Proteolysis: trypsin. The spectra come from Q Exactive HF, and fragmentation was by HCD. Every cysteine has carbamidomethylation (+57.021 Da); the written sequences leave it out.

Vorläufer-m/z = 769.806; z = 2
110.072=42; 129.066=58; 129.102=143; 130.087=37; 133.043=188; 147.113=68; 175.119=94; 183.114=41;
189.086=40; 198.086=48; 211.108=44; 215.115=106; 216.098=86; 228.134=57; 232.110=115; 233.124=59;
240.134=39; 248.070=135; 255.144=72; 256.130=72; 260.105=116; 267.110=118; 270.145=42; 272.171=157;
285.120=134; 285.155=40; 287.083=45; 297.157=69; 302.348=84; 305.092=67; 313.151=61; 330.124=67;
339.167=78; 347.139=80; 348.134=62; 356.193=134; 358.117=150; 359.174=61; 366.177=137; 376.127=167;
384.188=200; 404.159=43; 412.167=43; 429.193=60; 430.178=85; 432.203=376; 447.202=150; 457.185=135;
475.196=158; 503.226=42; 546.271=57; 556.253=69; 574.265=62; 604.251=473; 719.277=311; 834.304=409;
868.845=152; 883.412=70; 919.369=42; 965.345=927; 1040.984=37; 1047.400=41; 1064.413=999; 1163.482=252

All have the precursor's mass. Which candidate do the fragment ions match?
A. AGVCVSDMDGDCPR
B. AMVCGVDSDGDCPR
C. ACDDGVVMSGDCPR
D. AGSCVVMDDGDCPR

D (AGSCVVMDDGDCPR). The number of matched b and y ions is 9 for A, 5 for B, 4 for C and 14 for D.

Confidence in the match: almost certain, 99%
Annotation: b2 at 129.066, C(cam) immonium at 133.043, y1 at 175.119, b3-H2O at 198.086, b3 at 216.098, int CV-CO at 232.110, int SC at 248.070, y2-NH3 at 255.144, int CV at 260.105, y2 at 272.171, int GSC-H2O at 287.083, int GSC at 305.092, int SCV at 347.139, a4 at 348.134, b4-H2O at 358.117, int CVV at 359.174, b4 at 376.127, int GSCV at 404.159, y3 at 432.203, a5 at 447.202, b5-H2O at 457.185, b5 at 475.196, a6 at 546.271, b6-H2O at 556.253, b6 at 574.265, y5 at 604.251, y6 at 719.277, y7 at 834.304, y8 at 965.345, y9 at 1064.413, y10 at 1163.482